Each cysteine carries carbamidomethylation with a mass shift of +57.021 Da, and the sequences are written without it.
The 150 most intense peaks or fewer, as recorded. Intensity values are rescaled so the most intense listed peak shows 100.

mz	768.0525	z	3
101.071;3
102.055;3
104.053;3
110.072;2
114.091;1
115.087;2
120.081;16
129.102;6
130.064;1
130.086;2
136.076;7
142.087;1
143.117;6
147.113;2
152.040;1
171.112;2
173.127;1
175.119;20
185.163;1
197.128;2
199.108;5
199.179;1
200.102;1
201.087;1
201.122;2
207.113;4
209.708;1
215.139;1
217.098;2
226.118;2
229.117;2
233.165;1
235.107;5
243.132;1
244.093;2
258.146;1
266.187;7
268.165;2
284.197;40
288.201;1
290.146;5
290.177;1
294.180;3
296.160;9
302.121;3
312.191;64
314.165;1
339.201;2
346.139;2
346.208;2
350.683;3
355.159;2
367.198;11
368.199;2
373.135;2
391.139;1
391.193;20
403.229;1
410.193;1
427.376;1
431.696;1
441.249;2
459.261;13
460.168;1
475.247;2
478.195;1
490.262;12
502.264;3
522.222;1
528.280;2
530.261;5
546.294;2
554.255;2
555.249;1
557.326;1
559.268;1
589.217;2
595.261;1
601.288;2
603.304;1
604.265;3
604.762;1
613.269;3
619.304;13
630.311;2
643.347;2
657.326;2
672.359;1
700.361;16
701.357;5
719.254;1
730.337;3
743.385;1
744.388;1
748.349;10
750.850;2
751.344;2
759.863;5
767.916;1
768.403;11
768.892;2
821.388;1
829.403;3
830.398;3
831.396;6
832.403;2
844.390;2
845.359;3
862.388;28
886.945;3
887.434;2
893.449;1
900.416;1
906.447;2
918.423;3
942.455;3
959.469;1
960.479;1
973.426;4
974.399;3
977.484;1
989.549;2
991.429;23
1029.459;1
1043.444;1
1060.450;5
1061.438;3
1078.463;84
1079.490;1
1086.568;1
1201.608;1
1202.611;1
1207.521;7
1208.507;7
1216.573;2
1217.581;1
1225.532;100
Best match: [Gln->pyro-Glu]-QLAAYITDKVDAAQMPQEAQK (fairly high, 90%)
Elemental formula: C100H160N26O34S
Explained intensity: 15%
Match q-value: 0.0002
Source protein: Dystrophin (Dmd, P11531)
Protein's organism: Mus musculus
Measured neutral mass: 2301.136 Da
Fragment annotation: 101.071 imm Q | 102.055 imm E | 104.053 imm M | 129.102 y1-H2O | 130.086 y1-NH3 | 136.076 imm Y | 147.113 y1 | 197.128 a2 | 207.113 b2-H2O | 258.146 y2-NH3 | 268.165 a3 | 296.160 b3 | 339.201 a4 | 346.208 y3 | 350.683 y6++ | 367.198 b4 | 368.199 b4 13C | 475.247 y4 | 502.264 a5 | 530.261 b5 | 603.304 y5 | 643.347 b6 | 672.359 b13++ | 700.361 y6 | 821.388 y15-H2O++ | 830.398 y15++ | 831.396 y7 | 832.403 y7 13C | 886.945 y16++ | 959.469 y8 | 960.479 y8 13C | 1086.568 b10 | 1201.608 b11 | 1202.611 b11 13C | 1216.573 y11 | 1217.581 y11 13C

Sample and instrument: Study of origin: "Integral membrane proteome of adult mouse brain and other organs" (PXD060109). The sample material stems from Mus musculus. Experimental condition: genotype: wild type; material: skeletal muscle; extract: integral membrane fraction (carbonate-extracted); time: adult. The enzyme used for digestion was trypsin.